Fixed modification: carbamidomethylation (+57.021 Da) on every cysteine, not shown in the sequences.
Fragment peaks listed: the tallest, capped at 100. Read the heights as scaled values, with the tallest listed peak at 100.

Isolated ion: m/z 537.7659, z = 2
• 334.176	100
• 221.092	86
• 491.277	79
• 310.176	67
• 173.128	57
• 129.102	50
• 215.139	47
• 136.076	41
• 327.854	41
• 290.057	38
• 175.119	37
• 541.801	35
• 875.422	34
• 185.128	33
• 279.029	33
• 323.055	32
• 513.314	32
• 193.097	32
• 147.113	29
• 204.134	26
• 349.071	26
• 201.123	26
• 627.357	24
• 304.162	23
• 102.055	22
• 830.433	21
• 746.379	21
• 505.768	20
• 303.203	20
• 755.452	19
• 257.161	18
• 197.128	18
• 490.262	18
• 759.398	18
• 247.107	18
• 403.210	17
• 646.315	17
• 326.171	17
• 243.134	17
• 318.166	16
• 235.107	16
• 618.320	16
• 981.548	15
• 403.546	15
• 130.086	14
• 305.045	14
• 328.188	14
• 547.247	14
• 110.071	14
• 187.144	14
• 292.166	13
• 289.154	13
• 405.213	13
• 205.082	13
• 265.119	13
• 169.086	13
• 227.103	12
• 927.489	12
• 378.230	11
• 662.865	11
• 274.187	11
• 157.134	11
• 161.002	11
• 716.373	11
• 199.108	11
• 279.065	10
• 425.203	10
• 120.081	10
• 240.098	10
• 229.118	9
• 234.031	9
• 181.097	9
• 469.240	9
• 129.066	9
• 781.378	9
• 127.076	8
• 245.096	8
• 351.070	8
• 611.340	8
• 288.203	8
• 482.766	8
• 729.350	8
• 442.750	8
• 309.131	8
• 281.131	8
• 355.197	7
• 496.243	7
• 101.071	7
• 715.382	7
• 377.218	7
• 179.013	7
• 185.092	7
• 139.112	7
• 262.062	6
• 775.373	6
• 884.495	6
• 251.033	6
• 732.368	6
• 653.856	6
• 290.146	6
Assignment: M(+15.99)PALVQDER (fairly high, 90%)
PTMs: oxidation on M1
Mass error: -0.3 ppm
Bonds covered: 7 of 8
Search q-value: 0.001
Residues the ladder does not order: Q6-D7
Matched peaks: [(101.07, "immonium Q"), (102.06, "immonium E"), (175.12, "y_1"), (181.10, "b_2-64"), (245.10, "b_2"), (265.12, "y_4-18^2"), (304.16, "y_2"), (505.77, "p-64^2"), (547.25, "y_4"), (646.32, "y_5"), (759.40, "y_6"), (830.43, "y_7"), (927.49, "y_8")]

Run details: The peptides result from digestion with trypsin. Recorded with HCD fragmentation (instrument: Orbitrap Exploris 480).